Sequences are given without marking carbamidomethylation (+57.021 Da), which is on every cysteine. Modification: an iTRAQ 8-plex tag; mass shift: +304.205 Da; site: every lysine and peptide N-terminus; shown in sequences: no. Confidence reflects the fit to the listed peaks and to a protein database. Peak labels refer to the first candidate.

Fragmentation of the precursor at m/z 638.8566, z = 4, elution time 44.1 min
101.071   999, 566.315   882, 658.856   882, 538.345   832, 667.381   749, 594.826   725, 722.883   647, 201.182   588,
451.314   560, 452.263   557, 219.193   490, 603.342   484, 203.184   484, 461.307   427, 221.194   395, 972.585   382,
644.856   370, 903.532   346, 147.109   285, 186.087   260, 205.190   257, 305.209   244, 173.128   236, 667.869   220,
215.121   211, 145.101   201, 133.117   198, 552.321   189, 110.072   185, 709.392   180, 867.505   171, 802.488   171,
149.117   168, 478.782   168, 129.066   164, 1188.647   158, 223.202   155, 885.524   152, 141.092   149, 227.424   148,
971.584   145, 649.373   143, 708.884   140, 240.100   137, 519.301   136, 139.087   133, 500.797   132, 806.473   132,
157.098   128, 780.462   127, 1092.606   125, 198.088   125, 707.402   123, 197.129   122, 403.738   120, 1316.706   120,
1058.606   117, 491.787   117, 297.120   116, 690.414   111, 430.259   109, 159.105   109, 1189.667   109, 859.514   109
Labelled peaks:
| m/z | ion |
|---|---|
| 451.31 | y1 |
| 538.35 | y2 |
| 667.38 | y3 |
| 780.46 | y4 |
| 867.51 | y5 |
| 461.31 | b1 |
| 802.49 | b4 |
| 903.53 | b5 |
| 452.26 | b5 2+ |
| 500.80 | b6 2+ |
| 566.32 | b7 2+ |
| 1188.65 | b8 |
| 594.83 | b8 2+ |
| 1316.71 | b9 |
| 658.86 | b9 2+ |
| 722.88 | b10 2+ |
| 649.37 | y3-H2O |
| 885.52 | b5-H2O |
| 491.79 | b6-H2O 2+ |
| 186.09 | internal-GQ |
| 101.07 | immonium Q |
| 305.21 | whole tag |
ID: RPPFTPMGQQLQSLESK [secure, 99%]
Modifications: only the fixed ones | Monoisotopic mass: 2551.4042 Da | Error: -2.7 ppm | Share of listed intensity explained: 52% | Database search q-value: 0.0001 | Stretches of unproven order: P2-F4, L11-Q12

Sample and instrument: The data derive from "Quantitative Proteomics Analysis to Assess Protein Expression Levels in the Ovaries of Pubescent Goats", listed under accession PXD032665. The sample was prepared from Capra hircus. The sample: strain: Anhui white goat; material: ovary; itraq mix: prepubertal and pubertal ovaries. The enzyme used for digestion was trypsin. Tandem mass spectra were obtained on Q Exactive HF.